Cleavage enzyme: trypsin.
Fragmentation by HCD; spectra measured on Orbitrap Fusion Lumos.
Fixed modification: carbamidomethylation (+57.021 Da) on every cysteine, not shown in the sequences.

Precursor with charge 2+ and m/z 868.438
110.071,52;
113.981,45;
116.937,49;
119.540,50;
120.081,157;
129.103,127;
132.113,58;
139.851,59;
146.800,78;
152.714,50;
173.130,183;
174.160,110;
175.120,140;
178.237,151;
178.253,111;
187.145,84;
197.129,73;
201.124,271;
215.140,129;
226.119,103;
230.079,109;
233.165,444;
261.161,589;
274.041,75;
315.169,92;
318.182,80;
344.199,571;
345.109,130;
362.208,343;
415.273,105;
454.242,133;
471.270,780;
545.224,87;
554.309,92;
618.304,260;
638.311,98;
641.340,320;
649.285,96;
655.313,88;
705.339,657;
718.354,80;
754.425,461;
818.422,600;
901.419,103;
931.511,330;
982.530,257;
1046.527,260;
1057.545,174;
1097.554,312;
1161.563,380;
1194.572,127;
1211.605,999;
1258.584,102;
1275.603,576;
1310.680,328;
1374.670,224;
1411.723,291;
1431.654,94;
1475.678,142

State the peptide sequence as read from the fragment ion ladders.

Precursor at m/z 868.438 and 2+, hence neutral mass 1734.861 Da.

Starting from water plus a proton (19.018), the y series reads from the C-terminus:
y1 175.120: +156.102 = R
y ion 471.270: +296.150 = a gap of unknown composition
y ion 618.304: +147.034 = M(+15.99)
y ion 705.339: +87.035 = S
y ion 818.422: +113.083 = L/I
y ion 931.511: +113.089 = L/I
y ion 1046.527: +115.016 = D
y ion 1161.563: +115.036 = D
y ion 1275.603: +114.040 = N
y ion 1374.670: +99.067 = V
Remaining mass between the last y ion and MH+: 361.20 = a gap of unknown composition

Here is the b series, read from the N-terminus and starting from a proton (1.007):
b2 261.161: +260.154 = a gap (could be F + L/I, in either order)
b3 362.208: +101.047 = T

Sequence with mass gaps: <gap 260.154>TVNDDLLSM[Oxidation]<gap 296.150>R. L = Leu or Ile.

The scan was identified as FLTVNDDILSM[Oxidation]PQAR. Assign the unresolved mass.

FL weighs 260.152, for the gap of 260.154.
PQA weighs 296.148, for the gap of 296.150.
The peptide's calculated mass is 1734.861 Da.

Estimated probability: 0.99
Assigned peaks: 1211.605 y11-CH4SO, 471.270 y4, 705.339 y6, 818.422 y7, 261.161 b2, 1275.603 y11, 344.199 b3-H2O, 754.425 y7-CH4SO, 233.165 a2, 1161.563 y10, 362.208 b3, 931.511 y8, 1310.680 y12-CH4SO, 641.340 y6-CH4SO, 1411.723 y13-CH4SO, 201.124 internal TV, 618.304 y5, 1046.527 y9, 982.530 y9-CH4SO, 1374.670 y12, 173.130 internal TV-CO, 120.081 imm. F, 175.120 y1, 454.242 y4-NH3, 215.140 internal LT, 230.079 internal ND, 226.119 internal PQ, 1258.584 y11-NH3, 638.311 y11++, 554.309 y5-CH4SO, 315.169 internal TVN, 187.145 internal LT-CO, 197.129 internal LT-H2O